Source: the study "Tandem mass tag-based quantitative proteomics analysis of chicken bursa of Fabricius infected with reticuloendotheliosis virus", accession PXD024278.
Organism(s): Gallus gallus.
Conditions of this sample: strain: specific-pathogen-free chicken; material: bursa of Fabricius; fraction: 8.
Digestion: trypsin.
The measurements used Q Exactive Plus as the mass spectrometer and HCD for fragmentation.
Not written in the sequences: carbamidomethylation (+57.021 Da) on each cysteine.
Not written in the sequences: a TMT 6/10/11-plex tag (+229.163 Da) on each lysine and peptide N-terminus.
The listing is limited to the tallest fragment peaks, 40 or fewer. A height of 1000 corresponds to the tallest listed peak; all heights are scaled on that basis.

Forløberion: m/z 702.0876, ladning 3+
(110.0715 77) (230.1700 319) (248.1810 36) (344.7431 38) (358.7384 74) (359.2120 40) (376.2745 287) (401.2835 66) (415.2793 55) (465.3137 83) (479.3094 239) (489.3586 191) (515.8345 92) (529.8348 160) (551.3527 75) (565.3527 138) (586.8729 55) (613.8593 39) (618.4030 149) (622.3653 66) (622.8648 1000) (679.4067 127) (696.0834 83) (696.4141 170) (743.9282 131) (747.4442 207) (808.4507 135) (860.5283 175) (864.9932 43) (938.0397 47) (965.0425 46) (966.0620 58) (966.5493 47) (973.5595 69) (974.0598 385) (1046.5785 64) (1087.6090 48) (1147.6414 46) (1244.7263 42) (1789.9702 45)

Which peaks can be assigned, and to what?
y1+: 376.2745
y2+: 489.3586
y3+: 618.4030
y4+: 747.4442
y5+: 860.5283
y8+: 1147.6414
b1+: 359.2120
b2++: 358.7384
b3++: 415.2793
b4++: 479.3094
b5++: 529.8348
b6++: 565.3527
b7+: 1244.7263
b7++: 622.8648
b8++: 679.4067
b9++: 743.9282
b10++: 808.4507
b11++: 864.9932
b7-H2O++: 613.8593
prec-H2O+++: 696.0834
prec-NH3+++: 696.4141
tag ion: 230.1700

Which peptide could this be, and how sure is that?
EKLQTADIEEIK (0.99)

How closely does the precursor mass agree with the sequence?
Error +0.7 ppm vs. calculated m/z 702.0871.